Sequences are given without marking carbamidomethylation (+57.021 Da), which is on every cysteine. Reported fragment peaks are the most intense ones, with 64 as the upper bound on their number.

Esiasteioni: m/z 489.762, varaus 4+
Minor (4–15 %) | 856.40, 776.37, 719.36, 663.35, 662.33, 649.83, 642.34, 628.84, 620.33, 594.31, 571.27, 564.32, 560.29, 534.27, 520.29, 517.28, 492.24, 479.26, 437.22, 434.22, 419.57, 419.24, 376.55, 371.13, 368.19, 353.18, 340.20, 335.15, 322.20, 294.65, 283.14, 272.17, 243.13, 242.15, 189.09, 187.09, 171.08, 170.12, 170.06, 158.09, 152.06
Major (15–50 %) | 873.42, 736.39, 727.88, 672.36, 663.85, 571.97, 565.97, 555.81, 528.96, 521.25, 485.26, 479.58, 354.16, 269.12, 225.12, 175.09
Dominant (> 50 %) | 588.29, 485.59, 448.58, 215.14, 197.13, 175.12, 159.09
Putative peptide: EIELQSEAQREQALRR 99%
Mods: none | Formula: C80H138N28O29 | Organism: Ruegeria pomeroyi | Order taken from the database: E1-I2, A8-E11, Q12-R15
Explained peaks:
m/z 158.09: y1-NH3
m/z 175.12: y1
m/z 215.14: y5(3+)
m/z 225.12: b2-H2O
m/z 242.15: int. LQ
m/z 243.13: b2
m/z 322.20: y5(2+)
m/z 354.16: b3-H2O
m/z 376.55: y9(3+)
m/z 419.57: y10(3+)
m/z 448.58: y11(3+)
m/z 485.26: b4
m/z 520.29: y8-NH3(2+)
m/z 528.96: y13(3+)
m/z 555.81: y9-NH3(2+)
m/z 564.32: y9(2+)
m/z 571.97: y14(3+)
m/z 620.33: y10-NH3(2+)
m/z 628.84: y10(2+)
m/z 663.35: y11-H2O(2+)
m/z 663.85: y11-NH3(2+)
m/z 672.36: y11(2+)
m/z 727.88: y12-NH3(2+)
m/z 736.39: y12(2+)

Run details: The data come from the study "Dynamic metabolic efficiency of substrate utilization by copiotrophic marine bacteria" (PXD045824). The study's record names Alteromonas macleodii and Ruegeria pomeroyi DSS-3. Sample details: strain: DSS-3; material: cells; medium: glucose + acetate. Enzyme: trypsin. Acquisition was done on Orbitrap Fusion.